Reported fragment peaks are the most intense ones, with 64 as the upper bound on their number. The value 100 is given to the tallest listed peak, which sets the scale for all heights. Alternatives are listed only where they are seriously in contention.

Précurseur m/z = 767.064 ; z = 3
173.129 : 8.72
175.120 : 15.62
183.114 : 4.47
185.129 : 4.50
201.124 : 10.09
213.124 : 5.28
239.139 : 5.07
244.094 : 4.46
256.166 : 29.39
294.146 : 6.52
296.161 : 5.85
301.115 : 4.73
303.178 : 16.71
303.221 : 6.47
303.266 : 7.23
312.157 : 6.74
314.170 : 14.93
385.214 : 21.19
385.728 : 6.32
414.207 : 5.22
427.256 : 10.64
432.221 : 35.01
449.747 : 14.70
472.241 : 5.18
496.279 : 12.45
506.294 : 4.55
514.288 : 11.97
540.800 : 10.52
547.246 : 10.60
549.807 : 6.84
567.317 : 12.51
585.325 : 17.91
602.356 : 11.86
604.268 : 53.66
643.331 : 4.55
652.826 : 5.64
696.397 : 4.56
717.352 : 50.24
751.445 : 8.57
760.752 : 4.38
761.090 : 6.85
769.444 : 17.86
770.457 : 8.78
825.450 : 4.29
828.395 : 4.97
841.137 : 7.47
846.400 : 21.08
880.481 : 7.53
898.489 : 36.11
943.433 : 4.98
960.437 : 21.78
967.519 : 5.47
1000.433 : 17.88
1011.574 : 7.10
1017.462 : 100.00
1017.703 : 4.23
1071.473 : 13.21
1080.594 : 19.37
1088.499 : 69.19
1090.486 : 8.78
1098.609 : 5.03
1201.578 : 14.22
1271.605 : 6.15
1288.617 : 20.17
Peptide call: AK(prop)ESLK(prop)ELSLAGNELGDEGAR
Match confidence: 0.90
Mods: propionylation on K2 and propionylation on K6
Molecular formula: C97H163N27O37
Calculated mass: 2298.1703 Da
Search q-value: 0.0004
Neutral mass: 2298.170 Da
Matched peaks: 175.12 y1 | 303.18 y3 | 432.22 y4 | 547.25 y5 | 604.27 y6 | 717.35 y7 | 846.40 y8 | 960.44 y9 | 1017.46 y10 | 1088.50 y11 | 1201.58 y12 | 1288.62 y13 | 256.17 b2 | 385.21 b3 | 472.24 b4 | 585.33 b5 | 769.44 b6 | 898.49 b7 | 449.75 b7++ | 1011.57 b8 | 506.29 b8++ | 1098.61 b9 | 549.81 b9++ | 414.21 y4-H2O | 828.40 y8-H2O | 1000.43 y10-NH3 | 1071.47 y11-NH3 | 239.14 b2-NH3 | 567.32 b5-H2O | 751.45 b6-H2O | 880.48 b7-H2O | 1080.59 b9-H2O | 540.80 b9-H2O++ | 173.13 int(SL-CO) | 183.11 int(SL-H2O) | 185.13 int(LA) | 201.12 int(SL) | 244.09 int(NE) | 296.16 int(K(prop)E-H2O) | 301.12 int(GNE) | 314.17 int(K(prop)E) | 427.26 int(LK(prop)E) | 514.29 int(K(prop)ESL)

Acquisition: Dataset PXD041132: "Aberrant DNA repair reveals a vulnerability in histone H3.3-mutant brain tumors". Species sampled: Homo sapiens. Peptides were produced with trypsin as the protease. MS/MS on Q Exactive HF, fragmentation by HCD.